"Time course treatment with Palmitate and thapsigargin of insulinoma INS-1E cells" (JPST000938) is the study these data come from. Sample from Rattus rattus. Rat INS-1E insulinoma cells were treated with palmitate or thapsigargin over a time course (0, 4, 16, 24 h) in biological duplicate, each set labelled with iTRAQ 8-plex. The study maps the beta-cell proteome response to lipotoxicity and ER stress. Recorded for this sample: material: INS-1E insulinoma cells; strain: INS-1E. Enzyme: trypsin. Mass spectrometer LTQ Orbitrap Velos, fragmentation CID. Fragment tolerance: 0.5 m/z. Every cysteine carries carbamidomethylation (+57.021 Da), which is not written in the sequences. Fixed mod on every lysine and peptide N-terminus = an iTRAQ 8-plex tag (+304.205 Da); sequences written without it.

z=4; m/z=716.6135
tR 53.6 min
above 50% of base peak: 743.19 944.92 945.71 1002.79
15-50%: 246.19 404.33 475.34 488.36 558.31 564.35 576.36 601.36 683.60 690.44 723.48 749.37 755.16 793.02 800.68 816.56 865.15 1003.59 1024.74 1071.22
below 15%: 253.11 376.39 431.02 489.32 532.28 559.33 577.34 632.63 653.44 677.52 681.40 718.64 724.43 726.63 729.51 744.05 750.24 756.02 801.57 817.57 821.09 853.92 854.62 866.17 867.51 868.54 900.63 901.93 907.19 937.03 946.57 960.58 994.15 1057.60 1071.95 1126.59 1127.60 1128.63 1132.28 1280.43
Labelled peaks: 246.19 (y_2+), 488.36 (y_4+), 601.36 (y_5+), 729.51 (y_6+), 816.56 (y_7+), 1057.60 (y_9+), 743.19 (y_13++), 800.68 (y_14++), 865.15 (y_15++), 944.92 (y_16++), 1002.79 (y_17++), 1071.22 (y_18++), 821.09 (y_21+++), 404.33 (b_1+), 475.34 (b_2+), 576.36 (b_3+), 723.48 (b_4+), 431.02 (b_5++), 690.44 (b_9++), 960.58 (b_14++), 1024.74 (b_15++), 683.60 (b_15+++), 1132.28 (b_17++), 755.16 (b_17+++), 793.02 (b_18+++), 558.31 (b_3-H2O+), 376.39 (a_1+), 489.32 (y_4+ isotope), 559.33 (b_3-H2O+ isotope), 577.34 (b_3+ isotope), 724.43 (b_4+ isotope), 817.57 (y_7+ isotope)
Peptide matches:
#1 VATFHDCEDAARELQSQILEAR	near certain
Modifications: only the fixed ones; Elemental formula: C114[13C]7H195N36[15N]O41S; Calculated monoisotopic mass: 2862.4237 Da; Matched intensity: 67%; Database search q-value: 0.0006; Measured neutral mass: 2862.425 Da; Residues the ladder does not order: A10-E13, L19-E20, A21-R22